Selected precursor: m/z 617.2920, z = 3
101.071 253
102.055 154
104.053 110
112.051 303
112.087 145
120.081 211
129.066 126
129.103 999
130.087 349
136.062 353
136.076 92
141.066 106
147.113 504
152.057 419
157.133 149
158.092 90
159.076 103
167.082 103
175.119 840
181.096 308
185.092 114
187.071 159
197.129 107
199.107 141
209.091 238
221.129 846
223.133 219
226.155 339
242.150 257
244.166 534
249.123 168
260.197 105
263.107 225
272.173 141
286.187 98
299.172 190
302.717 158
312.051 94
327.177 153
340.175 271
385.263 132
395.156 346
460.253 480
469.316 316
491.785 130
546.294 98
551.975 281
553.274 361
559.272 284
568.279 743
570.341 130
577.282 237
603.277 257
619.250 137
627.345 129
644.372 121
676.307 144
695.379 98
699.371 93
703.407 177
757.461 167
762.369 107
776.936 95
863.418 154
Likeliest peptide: TFERS[Phospho]PS[Phospho]KLQQQIK, probability 85%; or anything else, probability 15%
Modifications: phosphorylation on S5 and phosphorylation on S7 | Formula: C74H126N22O29P2 | Error: +0.3 ppm | Matched intensity: 27% | Bonds covered: 5 of 13 | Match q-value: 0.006 | Order taken from the database: T1-F2, E3-K8
Assigned peaks: {"y1": 147.113, "y2": 260.197, "y5": 644.372, "y6": 757.461, "b2": 249.123, "y1-H2O": 129.103, "y1-NH3": 130.087, "y5-NH3": 627.345, "a2": 221.129, "imm(Q)": 101.071, "imm(E)": 102.055, "imm(R-NH3)": 112.087, "imm(F)": 120.081}

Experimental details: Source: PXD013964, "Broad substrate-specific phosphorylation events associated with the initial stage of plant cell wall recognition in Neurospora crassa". Species of origin: Neurospora crassa. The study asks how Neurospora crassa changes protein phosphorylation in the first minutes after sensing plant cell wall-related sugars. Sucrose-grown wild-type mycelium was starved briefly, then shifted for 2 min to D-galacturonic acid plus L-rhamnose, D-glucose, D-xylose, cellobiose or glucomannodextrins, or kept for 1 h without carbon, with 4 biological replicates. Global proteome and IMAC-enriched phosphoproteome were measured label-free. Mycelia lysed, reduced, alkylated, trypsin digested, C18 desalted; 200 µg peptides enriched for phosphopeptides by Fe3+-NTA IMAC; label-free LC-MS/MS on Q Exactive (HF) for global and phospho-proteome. Recorded for this sample: strain: FGSC 2489; genotype: wild type; medium: Vogel's salts, pre-grown on 2% sucrose; treatment: glucomannodextrins; dose: 2 mM; time: 2 minute; extract: IMAC phosphopeptide enrichment. Protease for the digest: trypsin.